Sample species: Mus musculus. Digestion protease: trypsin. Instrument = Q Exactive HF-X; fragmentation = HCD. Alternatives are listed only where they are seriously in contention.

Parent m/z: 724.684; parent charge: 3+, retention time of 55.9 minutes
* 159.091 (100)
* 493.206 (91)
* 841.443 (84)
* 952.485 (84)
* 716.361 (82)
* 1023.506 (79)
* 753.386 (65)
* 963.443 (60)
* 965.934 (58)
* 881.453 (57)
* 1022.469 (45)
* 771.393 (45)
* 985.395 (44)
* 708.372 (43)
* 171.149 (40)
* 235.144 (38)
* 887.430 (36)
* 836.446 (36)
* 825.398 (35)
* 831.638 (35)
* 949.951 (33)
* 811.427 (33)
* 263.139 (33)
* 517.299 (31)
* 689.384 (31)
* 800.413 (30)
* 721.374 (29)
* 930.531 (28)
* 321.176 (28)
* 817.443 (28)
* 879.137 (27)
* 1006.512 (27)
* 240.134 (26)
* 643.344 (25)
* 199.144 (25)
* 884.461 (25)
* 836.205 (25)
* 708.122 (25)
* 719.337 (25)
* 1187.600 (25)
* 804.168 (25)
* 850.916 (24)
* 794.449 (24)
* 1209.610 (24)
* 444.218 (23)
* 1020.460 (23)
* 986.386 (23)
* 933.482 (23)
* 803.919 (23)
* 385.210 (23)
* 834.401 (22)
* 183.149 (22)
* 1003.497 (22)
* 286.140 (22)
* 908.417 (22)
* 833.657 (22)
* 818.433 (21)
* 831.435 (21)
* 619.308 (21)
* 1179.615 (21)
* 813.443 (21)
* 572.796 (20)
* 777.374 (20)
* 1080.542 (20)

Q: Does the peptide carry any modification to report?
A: No reportable modification.

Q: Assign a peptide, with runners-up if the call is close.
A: KIDDFSQEWAAQAERSYK (0.99)

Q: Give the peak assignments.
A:
159.09,immonium W
444.22,int. AERS
619.31,b5
753.39,y6
777.37,y13^2+
834.40,b7
850.92,y14^2+
881.45,y7
908.42,y15^2+
952.49,y8
963.44,b8
965.93,y16^2+
1006.51,y9-NH3
1022.47,y17^2+
1023.51,y9
1209.61,y10